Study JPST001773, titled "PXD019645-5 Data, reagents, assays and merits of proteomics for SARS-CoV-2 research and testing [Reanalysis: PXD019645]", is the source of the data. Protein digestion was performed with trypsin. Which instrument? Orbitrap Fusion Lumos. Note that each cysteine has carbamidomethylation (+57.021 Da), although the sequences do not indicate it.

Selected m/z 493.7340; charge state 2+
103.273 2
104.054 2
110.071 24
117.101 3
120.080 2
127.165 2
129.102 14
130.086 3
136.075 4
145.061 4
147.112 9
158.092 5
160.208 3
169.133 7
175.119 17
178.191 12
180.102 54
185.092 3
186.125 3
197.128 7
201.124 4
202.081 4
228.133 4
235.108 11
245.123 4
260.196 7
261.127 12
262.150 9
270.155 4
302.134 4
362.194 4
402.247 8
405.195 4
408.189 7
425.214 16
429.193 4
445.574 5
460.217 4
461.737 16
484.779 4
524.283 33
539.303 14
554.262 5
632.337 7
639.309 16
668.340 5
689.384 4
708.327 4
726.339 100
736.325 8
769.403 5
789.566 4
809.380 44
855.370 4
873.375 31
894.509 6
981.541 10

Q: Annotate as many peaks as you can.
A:
m/z 175.12: y1 +R
m/z 262.15: y2 +S
m/z 425.21: y3 +Y
m/z 524.28: y4 +V
m/z 639.31: y5 +D
m/z 726.34: y6 +S
m/z 873.38: y7 +M(ox)
m/z 261.13: b2 +IM(ox)
m/z 158.09: y1-NH3
m/z 245.12: y2-NH3
m/z 408.19: y3-NH3
m/z 708.33: y6-H2O
m/z 809.38: y7-CH4SO
m/z 855.37: y7-H2O
m/z 197.13: b2-CH4SO
m/z 461.74: parent-CH4SO^2+
m/z 302.13: internal-SDV
m/z 104.05: immonium M
m/z 136.08: immonium Y

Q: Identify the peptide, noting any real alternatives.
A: IM(ox)SDVYSR [confident]